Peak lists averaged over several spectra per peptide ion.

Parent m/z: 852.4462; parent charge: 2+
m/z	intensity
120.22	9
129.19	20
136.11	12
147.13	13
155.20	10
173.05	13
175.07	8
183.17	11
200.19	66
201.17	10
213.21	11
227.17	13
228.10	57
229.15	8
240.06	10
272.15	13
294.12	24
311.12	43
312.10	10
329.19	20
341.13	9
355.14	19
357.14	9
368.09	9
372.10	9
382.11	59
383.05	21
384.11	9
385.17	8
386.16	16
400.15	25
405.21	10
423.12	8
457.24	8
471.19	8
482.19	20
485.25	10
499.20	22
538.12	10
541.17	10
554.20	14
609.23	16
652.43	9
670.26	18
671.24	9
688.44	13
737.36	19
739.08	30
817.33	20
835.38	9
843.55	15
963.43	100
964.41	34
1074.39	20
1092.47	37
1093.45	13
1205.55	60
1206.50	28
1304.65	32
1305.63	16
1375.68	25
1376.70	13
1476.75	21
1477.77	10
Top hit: NLTAVLEPEKADEFK (99%)
PTMs: none
Molecular formula: C76H122N18O26
Calculated mass: 1702.8778 Da
Share of listed intensity explained: 71%
Bond coverage: 12 of 14
Protein: Translationally-controlled tumor protein homolog (TCTP, Q8H6A5)
Species: Zea mays
Identified fragments: 147.13 y1+, 200.19 a2+, 228.10 b2+, 294.12 y2+, 311.12 b3-H2O+, 329.19 b3+, 372.10 a4+, 382.11 b4-H2O+, 383.05 b4-H2O+ iso1, 400.15 b4+, 405.21 y3-H2O+, 423.12 y3+, 471.19 a5+, 482.19 b5-NH3+, 499.20 b5+, 538.12 y4+, 609.23 y5+, 688.44 y12++, 737.36 y6+, 739.08 y13++, 843.55 precursor-H2O++, 963.43 y8+, 964.41 y8+ iso1, 1092.47 y9+, 1093.45 y9+ iso1, 1205.55 y10+, 1206.50 y10+ iso1, 1304.65 y11+, 1305.63 y11+ iso1, 1375.68 y12+, 1376.70 y12+ iso1, 1476.75 y13+, 1477.77 y13+ iso1

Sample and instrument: This one is from Zea mays. Ions fragmented via HCD. Fragment tolerance: 0.5 m/z.